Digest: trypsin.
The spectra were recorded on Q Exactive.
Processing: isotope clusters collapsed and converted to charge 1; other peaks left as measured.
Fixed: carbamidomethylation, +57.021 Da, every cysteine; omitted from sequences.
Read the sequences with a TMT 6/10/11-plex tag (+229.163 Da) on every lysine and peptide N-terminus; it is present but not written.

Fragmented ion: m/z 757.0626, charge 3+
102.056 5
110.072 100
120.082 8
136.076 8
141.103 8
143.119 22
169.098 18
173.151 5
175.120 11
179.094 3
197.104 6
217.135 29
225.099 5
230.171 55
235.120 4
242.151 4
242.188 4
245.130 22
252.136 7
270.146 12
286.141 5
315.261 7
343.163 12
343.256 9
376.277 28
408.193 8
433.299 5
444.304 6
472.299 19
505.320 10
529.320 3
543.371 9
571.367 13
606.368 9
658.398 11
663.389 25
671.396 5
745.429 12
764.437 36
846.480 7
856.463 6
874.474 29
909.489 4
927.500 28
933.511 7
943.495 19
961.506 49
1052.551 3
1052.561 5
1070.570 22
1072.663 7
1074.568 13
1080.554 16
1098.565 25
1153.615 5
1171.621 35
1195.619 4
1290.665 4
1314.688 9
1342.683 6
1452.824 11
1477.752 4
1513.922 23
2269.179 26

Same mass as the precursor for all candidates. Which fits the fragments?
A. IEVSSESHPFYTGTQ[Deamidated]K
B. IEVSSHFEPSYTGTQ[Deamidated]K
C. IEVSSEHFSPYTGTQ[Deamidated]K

Candidate A: IEVSSESHPFYTGTQ[Deamidated]K.

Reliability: high
Peaks accounted for: [(102.056, "immonium E"), (110.072, "immonium H"), (120.082, "immonium F"), (136.076, "immonium Y"), (197.104, "internal SH-CO"), (217.135, "internal PF-CO"), (225.099, "internal SH"), (230.171, "tag ion"), (235.120, "internal HP"), (245.130, "internal PF"), (315.261, "a1"), (343.256, "b1"), (376.277, "y1"), (408.193, "internal PFY"), (444.304, "a2"), (472.299, "b2"), (505.320, "y2"), (543.371, "a3"), (571.367, "b3"), (606.368, "y3"), (658.398, "b4"), (663.389, "y4"), (745.429, "b5"), (764.437, "y5"), (846.480, "a6"), (856.463, "b6-H2O"), (874.474, "b6"), (909.489, "y6-H2O"), (927.500, "y6"), (933.511, "a7"), (943.495, "b7-H2O"), (961.506, "b7"), (1070.570, "a8"), (1074.568, "y7"), (1080.554, "b8-H2O"), (1098.565, "b8"), (1153.615, "y8-H2O"), (1171.621, "y8"), (1195.619, "b9"), (1290.665, "y9-H2O"), (1314.688, "a10"), (1342.683, "b10"), (2269.179, "precursor")]